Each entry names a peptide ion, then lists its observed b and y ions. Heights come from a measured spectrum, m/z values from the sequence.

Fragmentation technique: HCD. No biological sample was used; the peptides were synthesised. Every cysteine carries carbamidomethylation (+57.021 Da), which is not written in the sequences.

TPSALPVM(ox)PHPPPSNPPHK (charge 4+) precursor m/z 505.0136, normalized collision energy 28
147.113 11 y1
199.108 35 b2
239.642 34 y4^2
284.172 14 y2
286.140 9 b3
296.664 5 y5^2
357.177 23 b4
381.224 27 y3
388.706 2 y7^2
437.233 11 y8^2
470.261 52 b5
478.277 100 y4
484.247 2 y13^3
485.759 51 y9^2
516.598 78 y14^3
524.268 25 b10^2
554.288 31 y10^2
567.314 13 b6
572.795 16 b11^2
592.320 20 y5
602.815 9 y11^2
621.321 15 b12^2
639.333 4 y18^3
666.382 23 b7
676.332 17 y12^2
679.352 13 y6
713.363 15 b14^2
725.867 13 y13^2
770.385 30 b15^2
774.393 76 y14^2
776.405 9 y7
813.417 2 b8
830.935 6 y15^2
873.458 8 y8
970.510 22 y9
1047.529 5 b10

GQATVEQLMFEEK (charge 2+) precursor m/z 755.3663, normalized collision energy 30
147.113 9 y1
186.087 100 b2
257.124 35 b3
276.155 17 y2
358.172 14 b4
405.198 15 y3
457.241 5 b5
552.266 42 y4
586.283 2 b6
683.307 39 y5
714.342 2 b7
796.391 28 y6
827.426 3 b8
924.450 29 y7
958.466 2 b9
1053.492 90 y8
1152.561 46 y9
1253.608 45 y10
1324.645 45 y11

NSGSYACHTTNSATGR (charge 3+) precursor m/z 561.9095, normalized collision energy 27
202.082 24 b2
232.140 1 y2
259.104 3 b3
333.188 5 y3
346.136 3 b4
404.225 4 y4
472.731 8 y9^2
491.257 6 y5
540.214 1 b10^2
552.746 16 y10^2
588.265 30 y11^2
605.300 9 y6
669.796 35 y12^2
706.348 8 y7
713.312 30 y13^2
741.823 100 y14^2
785.339 26 y15^2
807.396 10 y8
944.454 5 y9
1104.485 2 y10
1175.522 1 y11

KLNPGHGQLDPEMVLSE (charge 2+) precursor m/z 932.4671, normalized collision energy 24
148.060 2 y1
235.092 8 y2
348.177 6 y3
356.229 8 b3
447.245 3 y4
530.780 2 b10^2
578.285 3 y5
643.828 11 b12^2
647.362 4 b6
709.348 44 b13^2
758.882 100 b14^2
804.381 19 y7
815.424 70 b15^2
832.442 2 b8
858.941 30 b16^2
919.408 2 y8
945.526 5 b9
1060.553 24 b10
1286.649 2 b12
1417.689 2 b13

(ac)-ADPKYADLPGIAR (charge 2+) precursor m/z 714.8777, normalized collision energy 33
175.119 17 y1
229.082 3 b2
246.156 6 y2
326.135 6 b3
359.240 1 y3
416.262 5 y4
454.230 2 b4
513.314 51 y5
552.314 24 y10^2
600.840 96 y11^2
617.293 10 b5
626.398 74 y6
658.354 2 y12^2
741.425 32 y7
803.357 5 b7
812.462 67 y8
975.526 100 y9
1070.515 1 b10
1103.621 11 y10
1200.674 4 y11

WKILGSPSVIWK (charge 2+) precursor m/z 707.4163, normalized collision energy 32
147.113 16 y1
315.182 70 b2
333.192 50 y2
428.266 81 b3
446.276 29 y3
541.350 9 b4
545.345 6 y4
598.371 2 b5
614.377 21 y11^2
632.377 2 y5
685.403 10 b6
729.429 38 y6
816.461 16 y7
869.488 2 b8
873.483 81 y8
968.556 12 b9
986.567 98 y9
1081.641 16 b10
1099.651 100 y10
1227.746 4 y11
1267.720 2 b11

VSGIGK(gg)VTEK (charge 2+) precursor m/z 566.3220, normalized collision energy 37
147.113 13 y1
187.108 18 b2
244.129 11 b3
276.155 7 y2
359.708 3 y5^2
377.203 29 y3
388.219 2 y6^2
444.761 6 y7^2
473.272 2 y8^2
476.271 30 y4
516.788 3 y9^2
656.373 10 b6
718.409 20 y5
775.431 100 y6
888.515 12 y7
945.536 31 y8
1032.568 34 y9

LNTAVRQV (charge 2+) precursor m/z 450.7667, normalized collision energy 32
118.086 7 y1
228.134 30 b2
246.145 2 y2
328.198 4 b6^2
329.182 8 b3
392.227 3 b7^2
402.246 25 y3
501.314 49 y4
572.352 51 y5
655.389 8 b6
673.399 100 y6
787.442 44 y7

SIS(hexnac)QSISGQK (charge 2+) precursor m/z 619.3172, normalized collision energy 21
147.113 12 y1
201.123 100 b2
332.193 18 y3
419.225 40 y4
519.259 31 y8^2
532.309 5 y5
747.400 28 y7
1037.511 26 y8

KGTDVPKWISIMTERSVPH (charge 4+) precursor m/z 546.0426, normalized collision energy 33
156.077 86 y1
186.124 3 b2
253.130 100 y2
287.171 2 b3
298.169 1 y5^2
402.198 8 b4
413.214 1 y7^2
439.230 4 y4
456.751 8 b8^2
478.735 7 y8^2
501.267 23 b5
513.293 19 b9^2
528.617 2 y13^3
535.277 8 y9^2
560.968 5 y14^3
578.793 30 y10^2
593.991 4 y15^3
595.331 4 y5
598.320 4 b6
635.335 17 y11^2
643.680 2 b17^3
678.871 2 b12^2
685.023 11 y18^3
724.374 2 y6
726.414 11 b7
728.374 9 y12^2
729.395 4 b13^2
792.422 3 y13^2
825.421 9 y7
840.948 5 y14^2
912.494 3 b8
956.462 12 y8
1069.546 3 y9
1156.578 8 y10